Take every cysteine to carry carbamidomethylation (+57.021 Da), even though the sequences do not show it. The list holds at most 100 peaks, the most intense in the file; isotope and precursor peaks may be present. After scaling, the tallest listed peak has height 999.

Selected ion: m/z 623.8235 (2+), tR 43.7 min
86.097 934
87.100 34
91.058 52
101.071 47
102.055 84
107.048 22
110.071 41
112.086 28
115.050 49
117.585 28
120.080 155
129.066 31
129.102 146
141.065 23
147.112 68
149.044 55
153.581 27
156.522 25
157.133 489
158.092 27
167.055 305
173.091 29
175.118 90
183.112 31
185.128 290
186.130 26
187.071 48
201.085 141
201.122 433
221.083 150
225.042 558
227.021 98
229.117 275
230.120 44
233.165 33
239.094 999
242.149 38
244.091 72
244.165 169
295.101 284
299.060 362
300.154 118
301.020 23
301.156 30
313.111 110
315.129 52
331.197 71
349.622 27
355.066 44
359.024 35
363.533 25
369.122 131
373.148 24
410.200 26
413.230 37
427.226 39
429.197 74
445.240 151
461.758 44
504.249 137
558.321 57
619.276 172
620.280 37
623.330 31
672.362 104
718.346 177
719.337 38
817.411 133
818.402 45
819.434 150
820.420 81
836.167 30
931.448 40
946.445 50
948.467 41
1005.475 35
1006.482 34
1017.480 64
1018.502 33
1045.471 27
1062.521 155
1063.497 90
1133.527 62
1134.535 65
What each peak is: immonium L/I 86.097, immonium L/I M+1 87.100, immonium E 102.055, immonium F 120.080, y1-18 129.102, y1 147.112, a2 157.133, b2 185.128, b2 M+1 186.130, b3 242.149, int. GGE 244.091, y2 244.165, int. AGGE 315.129, y3 331.197, b5-18 410.200, y4-18 427.226, y4 445.240, y5 558.321, y6 672.362, y7 819.434, y8-17 931.448, y8 948.467, y10 1062.521
Top candidate: LAGGEFNINSPK, confident
Elemental formula: C55H87N15O18
Calculated monoisotopic mass: 1245.6354 Da
Precursor mass error: -2.3 ppm
Share of listed intensity explained: 35%
Bond coverage: 10 of 11
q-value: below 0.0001
From protein: DNA polymerase I (polA, A0A0K2GIU7)
Protein's organism: Nitrospira moscoviensis

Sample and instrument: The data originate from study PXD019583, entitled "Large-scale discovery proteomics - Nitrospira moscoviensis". The sample comes from Nitrospira moscoviensis. The sample: run type: fraction series; strain: M-1; genome: NZ_CP011801.1; material: cells; medium: NOB mineral salts medium with nitrite; setting: membrane bioreactor, steady state; extract: soluble protein fraction, high pH reversed-phase fractionated; fraction: high pH fraction 8. For digestion, trypsin was used. Instrument = Q Exactive.